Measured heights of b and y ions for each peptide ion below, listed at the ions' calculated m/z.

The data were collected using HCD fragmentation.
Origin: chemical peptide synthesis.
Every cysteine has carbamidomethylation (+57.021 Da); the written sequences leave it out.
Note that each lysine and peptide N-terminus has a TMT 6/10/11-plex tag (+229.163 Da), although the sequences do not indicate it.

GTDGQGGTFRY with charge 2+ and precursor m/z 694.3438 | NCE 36
182.081 | 2 <y1>
287.192 | 8 <b1>
338.182 | 4 <y2>
388.239 | 5 <b2>
443.214 | 2 <y8^2>
485.251 | 6 <y3>
503.266 | 64 <b3>
560.288 | 10 <b4>
586.298 | 3 <y4>
603.807 | 18 <b10^2>
643.320 | 3 <y5>
688.346 | 21 <b5>
700.341 | 8 <y6>
745.368 | 13 <b6>
802.389 | 21 <b7>
828.400 | 3 <y7>
885.421 | 100 <y8>
903.437 | 25 <b8>
1000.448 | 6 <y9>
1050.505 | 12 <b9>
1101.496 | 5 <y10>

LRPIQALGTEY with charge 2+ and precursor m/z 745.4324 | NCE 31
182.081 | 8 <y1>
311.124 | 5 <y2>
343.254 | 2 <b1>
412.171 | 3 <y3>
419.279 | 8 <b5^2>
454.798 | 20 <b6^2>
469.193 | 2 <y4>
499.355 | 6 <b2>
511.340 | 28 <b7^2>
539.850 | 27 <b8^2>
582.277 | 4 <y5>
590.374 | 47 <b9^2>
654.896 | 100 <b10^2>
709.492 | 5 <b4>
781.373 | 1 <y7>
837.551 | 10 <b5>
908.588 | 18 <b6>
991.509 | 1 <y9>
1021.672 | 25 <b7>
1078.693 | 22 <b8>
1147.611 | 4 <y10>
1179.741 | 12 <b9>
1308.784 | 7 <b10>

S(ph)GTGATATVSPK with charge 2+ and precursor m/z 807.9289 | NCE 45
376.276 | 50 <y1>
397.169 | 10 <b1>
473.328 | 100 <y2>
555.238 | 1 <b3>
560.361 | 34 <y3>
659.429 | 6 <y4>
683.296 | 3 <b5>
760.477 | 5 <y5>
831.514 | 3 <y6>
932.561 | 2 <y7>

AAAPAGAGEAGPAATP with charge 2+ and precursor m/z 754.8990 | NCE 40
116.071 | 23 <y1>
217.118 | 16 <y2>
301.207 | 16 <b1>
372.244 | 42 <b2>
443.282 | 100 <b3>
540.334 | 6 <b4>
611.371 | 30 <b5>
668.393 | 49 <b6>
739.430 | 50 <b7>
796.451 | 26 <b8>
925.494 | 36 <b9>
996.531 | 22 <b10>
1053.553 | 39 <b11>
1221.642 | 2 <b13>

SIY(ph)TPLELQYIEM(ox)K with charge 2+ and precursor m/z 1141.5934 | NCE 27
317.202 | 58 <b1>
376.276 | 47 <y1>
430.286 | 44 <b2>
523.311 | 42 <y2>
652.354 | 60 <y3>
673.316 | 44 <b3>
765.438 | 17 <y4>
774.364 | 100 <b4>
928.501 | 32 <y5>
984.500 | 33 <b6>
1056.560 | 40 <y6>
1113.543 | 65 <b7>
1169.644 | 38 <y7>
1226.627 | 32 <b8>
1298.686 | 19 <y8>
1354.686 | 25 <b9>
1508.823 | 58 <y10>
1517.749 | 17 <b10>
1609.871 | 19 <y11>
1630.833 | 23 <b11>
1759.876 | 17 <b12>
1852.901 | 10 <y12>

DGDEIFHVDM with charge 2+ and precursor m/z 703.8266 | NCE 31
150.058 | 2 <y1>
265.085 | 3 <y2>
345.197 | 2 <b1>
364.154 | 1 <y3>
501.213 | 14 <y4>
517.246 | 9 <b3>
522.253 | 100 <b7^2>
571.788 | 23 <b8^2>
629.301 | 46 <b9^2>
646.288 | 15 <b4>
648.281 | 4 <y5>
759.372 | 30 <b5>
906.441 | 61 <b6>
1043.500 | 3 <b7>

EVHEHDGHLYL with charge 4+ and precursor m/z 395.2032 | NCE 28
132.102 | 14 <y1>
295.165 | 5 <y2>
298.174 | 2 <b3^2>
359.213 | 4 <b1>
362.695 | 2 <b4^2>
390.854 | 32 <b8^3>
428.549 | 5 <b9^3>
431.224 | 3 <b5^2>
458.281 | 3 <b2>
488.738 | 8 <b6^2>
517.249 | 18 <b7^2>
585.778 | 100 <b8^2>
595.340 | 3 <b3>
642.320 | 9 <b9^2>
724.383 | 3 <b4>
861.442 | 1 <b5>
976.469 | 1 <b6>
1033.490 | 2 <b7>